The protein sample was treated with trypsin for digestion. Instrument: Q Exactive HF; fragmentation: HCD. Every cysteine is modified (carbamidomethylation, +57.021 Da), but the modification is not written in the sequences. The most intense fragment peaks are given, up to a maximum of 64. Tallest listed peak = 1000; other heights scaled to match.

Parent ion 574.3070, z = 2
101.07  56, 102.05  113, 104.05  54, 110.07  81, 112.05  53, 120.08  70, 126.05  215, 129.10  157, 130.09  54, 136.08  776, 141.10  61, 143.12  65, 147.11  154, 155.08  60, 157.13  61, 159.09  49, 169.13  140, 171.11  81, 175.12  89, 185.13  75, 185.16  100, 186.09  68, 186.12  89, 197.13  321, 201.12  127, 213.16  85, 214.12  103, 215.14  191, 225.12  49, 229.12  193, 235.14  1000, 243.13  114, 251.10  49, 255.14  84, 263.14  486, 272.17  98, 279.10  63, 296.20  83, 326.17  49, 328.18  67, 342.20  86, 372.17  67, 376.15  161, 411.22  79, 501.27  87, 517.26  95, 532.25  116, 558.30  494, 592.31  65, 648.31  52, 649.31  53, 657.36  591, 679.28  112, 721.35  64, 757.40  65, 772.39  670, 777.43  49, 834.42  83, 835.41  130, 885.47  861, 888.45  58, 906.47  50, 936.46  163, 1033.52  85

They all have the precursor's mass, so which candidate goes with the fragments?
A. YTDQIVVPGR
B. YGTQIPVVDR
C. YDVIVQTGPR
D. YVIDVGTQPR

YVIDVGTQPR, candidate D. Count of matched b and y ions: 1 for A, 1 for B, 5 for C and 8 for D.

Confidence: 99%
Labelled peaks: a2 = 235.14; y8 = 885.47; imm Y = 136.08; y7 = 772.39; y6 = 657.36; y5 = 558.30; b2 = 263.14; int ID = 229.12; int ID-CO = 201.12; int VI-CO = 185.16; y2 = 272.17; y1 = 175.12; y4 = 501.27; int VI = 213.16; y2-NH3 = 255.14; int VID = 328.18; imm Q = 101.07